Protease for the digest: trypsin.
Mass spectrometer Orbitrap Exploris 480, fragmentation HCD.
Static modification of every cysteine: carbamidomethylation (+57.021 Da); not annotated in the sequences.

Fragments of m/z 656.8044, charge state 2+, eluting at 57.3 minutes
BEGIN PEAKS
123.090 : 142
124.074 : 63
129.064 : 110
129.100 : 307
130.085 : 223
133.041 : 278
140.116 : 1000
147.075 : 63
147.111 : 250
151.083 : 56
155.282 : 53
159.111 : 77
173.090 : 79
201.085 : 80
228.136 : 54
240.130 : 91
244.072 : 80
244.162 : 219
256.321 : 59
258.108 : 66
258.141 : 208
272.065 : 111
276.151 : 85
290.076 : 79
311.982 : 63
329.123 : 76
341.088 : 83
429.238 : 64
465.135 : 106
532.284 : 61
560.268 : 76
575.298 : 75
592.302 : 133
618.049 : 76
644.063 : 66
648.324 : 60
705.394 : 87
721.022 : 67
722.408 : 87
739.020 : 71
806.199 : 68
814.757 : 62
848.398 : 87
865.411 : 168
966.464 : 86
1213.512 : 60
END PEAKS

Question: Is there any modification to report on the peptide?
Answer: None.

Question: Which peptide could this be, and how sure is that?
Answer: VSCTCLYGGAPK
Confidence: 0.99

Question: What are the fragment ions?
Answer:
m/z 129.10: y1-18
m/z 130.09: y1-17
m/z 133.04: Imm-C(cam)
m/z 147.11: y1
m/z 159.11: a2
m/z 244.16: y2
m/z 329.12: b3-18
m/z 429.24: y5
m/z 592.30: y6
m/z 705.39: y7
m/z 848.40: y8-17
m/z 865.41: y8
m/z 966.46: y9
m/z 1213.51: y11